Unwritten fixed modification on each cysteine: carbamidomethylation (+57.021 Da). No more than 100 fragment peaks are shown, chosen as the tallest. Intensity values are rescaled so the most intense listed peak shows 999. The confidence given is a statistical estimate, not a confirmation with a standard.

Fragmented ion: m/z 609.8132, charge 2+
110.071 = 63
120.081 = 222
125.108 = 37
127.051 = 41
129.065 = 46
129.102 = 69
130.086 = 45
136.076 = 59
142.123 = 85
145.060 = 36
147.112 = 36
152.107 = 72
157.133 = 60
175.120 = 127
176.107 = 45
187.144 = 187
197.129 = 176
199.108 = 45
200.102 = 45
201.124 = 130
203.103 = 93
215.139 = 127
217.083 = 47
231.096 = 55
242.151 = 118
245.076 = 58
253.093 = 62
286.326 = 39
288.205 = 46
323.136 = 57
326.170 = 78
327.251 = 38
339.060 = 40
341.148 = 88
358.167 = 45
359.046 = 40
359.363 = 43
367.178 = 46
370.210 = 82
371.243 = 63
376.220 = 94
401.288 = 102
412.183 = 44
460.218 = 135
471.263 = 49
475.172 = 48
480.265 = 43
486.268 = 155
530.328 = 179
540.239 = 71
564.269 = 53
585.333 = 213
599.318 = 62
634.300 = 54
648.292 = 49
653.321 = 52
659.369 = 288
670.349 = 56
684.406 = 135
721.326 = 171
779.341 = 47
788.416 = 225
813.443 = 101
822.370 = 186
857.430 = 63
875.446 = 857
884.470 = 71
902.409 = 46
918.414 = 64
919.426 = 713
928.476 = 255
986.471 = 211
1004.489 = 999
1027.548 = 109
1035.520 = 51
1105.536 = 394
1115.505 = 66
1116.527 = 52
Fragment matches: 175.120 -> y1 +R | 288.205 -> y2 +L | 401.288 -> y3 +L | 530.328 -> y4 +E | 659.369 -> y5 +E | 788.416 -> y6 +E | 875.446 -> y7 +S | 1004.489 -> y8 +E | 1105.536 -> y9 +T | 215.139 -> b2 +LT | 857.430 -> y7-H2O | 986.471 -> y8-H2O | 197.129 -> b2-H2O | 326.170 -> b3-H2O | 187.144 -> a2 | 203.103 -> int. TE-CO | 217.083 -> int. ES | 231.096 -> int. TE
Assignment: LTESEEELLR
Reliability: firm, 99%
Could also be: nothing close
Chemical formula: C51H87N13O21
Bonds covered: 9 of 9
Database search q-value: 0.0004

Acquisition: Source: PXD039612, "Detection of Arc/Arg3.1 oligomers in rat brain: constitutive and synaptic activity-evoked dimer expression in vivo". The sample was sourced from Rattus norvegicus. Proteins were subjected to digestion with trypsin. Note that the data were acquired on Orbitrap Exploris 480 with HCD fragmentation.